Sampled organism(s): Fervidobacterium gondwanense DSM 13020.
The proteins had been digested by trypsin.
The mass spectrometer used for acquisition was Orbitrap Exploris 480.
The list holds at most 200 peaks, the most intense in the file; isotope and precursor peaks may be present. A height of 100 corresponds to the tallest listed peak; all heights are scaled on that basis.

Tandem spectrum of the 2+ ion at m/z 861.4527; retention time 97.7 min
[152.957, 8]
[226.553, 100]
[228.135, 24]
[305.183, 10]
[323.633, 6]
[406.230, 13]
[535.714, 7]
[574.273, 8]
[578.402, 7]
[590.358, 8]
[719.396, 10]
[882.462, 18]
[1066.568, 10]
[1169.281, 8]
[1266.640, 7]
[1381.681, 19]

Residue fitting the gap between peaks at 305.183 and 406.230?
The match is threonine (T): gap 101.047, residue mass 101.048.

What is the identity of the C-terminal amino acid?
Lysine (K)

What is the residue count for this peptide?
It contains 17 residues.

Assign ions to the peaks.
b3 228.135 | y3 305.183 | y4 406.230 | y6 590.358 | y7 719.396 | y8 882.462 | y10 1066.568 | y12 1266.640 | y13 1381.681

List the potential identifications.
GGIIDEAALYEALTTGK (near certain)

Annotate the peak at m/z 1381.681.
m/z 1381.681 is identified as y13, representing the last 13 residues (DEAALYEALTTGK), charge 1+.

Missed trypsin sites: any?
No.